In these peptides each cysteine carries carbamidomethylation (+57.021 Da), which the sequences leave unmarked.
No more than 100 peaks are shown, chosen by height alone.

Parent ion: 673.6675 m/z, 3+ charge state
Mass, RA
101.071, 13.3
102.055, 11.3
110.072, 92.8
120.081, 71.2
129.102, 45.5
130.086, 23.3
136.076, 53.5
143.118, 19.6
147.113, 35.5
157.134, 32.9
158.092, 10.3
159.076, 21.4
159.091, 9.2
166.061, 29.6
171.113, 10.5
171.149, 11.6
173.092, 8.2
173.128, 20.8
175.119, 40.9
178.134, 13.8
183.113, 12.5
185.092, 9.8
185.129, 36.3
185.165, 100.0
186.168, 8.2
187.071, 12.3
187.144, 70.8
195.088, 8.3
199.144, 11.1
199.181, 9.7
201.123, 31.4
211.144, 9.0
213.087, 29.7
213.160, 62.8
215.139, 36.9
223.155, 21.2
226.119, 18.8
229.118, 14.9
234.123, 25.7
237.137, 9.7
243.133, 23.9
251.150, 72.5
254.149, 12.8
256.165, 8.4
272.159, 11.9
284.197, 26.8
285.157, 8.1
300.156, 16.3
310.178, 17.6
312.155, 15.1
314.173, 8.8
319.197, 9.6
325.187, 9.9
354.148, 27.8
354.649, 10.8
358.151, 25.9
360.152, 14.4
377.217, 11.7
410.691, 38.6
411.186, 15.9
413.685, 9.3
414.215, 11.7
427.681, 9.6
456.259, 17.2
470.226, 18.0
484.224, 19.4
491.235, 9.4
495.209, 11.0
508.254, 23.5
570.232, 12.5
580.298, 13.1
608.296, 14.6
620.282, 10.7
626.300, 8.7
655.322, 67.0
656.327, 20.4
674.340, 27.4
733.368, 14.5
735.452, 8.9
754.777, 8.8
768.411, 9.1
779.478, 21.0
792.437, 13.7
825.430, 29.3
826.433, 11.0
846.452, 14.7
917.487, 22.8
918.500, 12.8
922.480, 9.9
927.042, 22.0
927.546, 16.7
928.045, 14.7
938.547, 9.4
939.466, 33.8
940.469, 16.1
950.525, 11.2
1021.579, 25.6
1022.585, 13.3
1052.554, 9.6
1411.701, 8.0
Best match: LHYGHPDFLNGIFMTTR
Match confidence: secure
Calculated mass: 2017.9833 Da
Mass error: -1.3 ppm
Matched intensity: 35%
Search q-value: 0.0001
Protein match: 1,3-beta-glucan synthase (do, Q7S0A7)
Location: 1242-1258
Taxon: Neurospora crassa
Measured neutral mass: 2017.981 Da
Peak assignments: {"175.119": "y1", "377.217": "y3", "508.254": "y4", "655.322": "y5", "768.411": "y6", "825.430": "y7", "939.466": "y8", "1052.554": "y9", "1411.701": "y12", "251.150": "b2", "414.215": "b3", "608.296": "b5", "410.691": "b7(2+)", "484.224": "b8(2+)", "626.300": "b11(2+)", "158.092": "y1-17", "491.235": "y4-17", "223.155": "a2", "580.298": "a5", "285.157": "int LNG", "358.151": "int HYG", "495.209": "int HYGH", "110.072": "immonium H", "120.081": "immonium F", "136.076": "immonium Y", "656.327": "y5 isotope", "826.433": "y7 isotope", "940.469": "y8 isotope"}

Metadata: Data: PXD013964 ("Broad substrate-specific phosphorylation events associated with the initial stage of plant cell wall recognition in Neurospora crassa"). The sample under study is from Neurospora crassa. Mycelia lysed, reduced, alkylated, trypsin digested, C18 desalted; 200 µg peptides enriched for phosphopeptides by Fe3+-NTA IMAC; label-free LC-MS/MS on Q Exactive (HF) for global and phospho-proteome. Digestion protease: trypsin.